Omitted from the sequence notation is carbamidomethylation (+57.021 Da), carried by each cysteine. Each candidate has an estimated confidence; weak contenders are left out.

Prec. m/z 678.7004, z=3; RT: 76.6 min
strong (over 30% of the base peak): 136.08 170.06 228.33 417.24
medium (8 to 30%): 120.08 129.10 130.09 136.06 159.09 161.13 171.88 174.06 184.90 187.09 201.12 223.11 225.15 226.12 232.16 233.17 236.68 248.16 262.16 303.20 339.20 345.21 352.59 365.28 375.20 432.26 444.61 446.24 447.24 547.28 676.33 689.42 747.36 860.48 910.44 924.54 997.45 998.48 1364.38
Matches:
1) GKPQILLSSISYAEDGSIR - high, 90%
Calculated mass: 2033.0793 Da | Precursor error: +0.0 ppm | Protein match: CNP1-like family (NCTC10529_01795, A0AAX2J526) | Taxon: Kingella kingae | Observed mass: 2033.079 Da | Residues whose order the peaks leave open: G1-S9, G16-R19
Marked peaks:
* 136.08 = immonium Y
* 339.20 = internal-PQI
* 432.26 = y4
* 547.28 = y5
* 676.33 = y6
* 747.36 = y7
* 910.44 = y8
* 924.54 = b9
* 997.45 = y9

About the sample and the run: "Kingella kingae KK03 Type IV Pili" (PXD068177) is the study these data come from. The sample was taken from Kingella kingae PYKK081. Conditions of this sample: strain: KK03; genotype: wild type; material: purified type IV pili; medium: chocolate agar. Proteolysis was carried out with trypsin. Mass spectrometer: Orbitrap Exploris 480.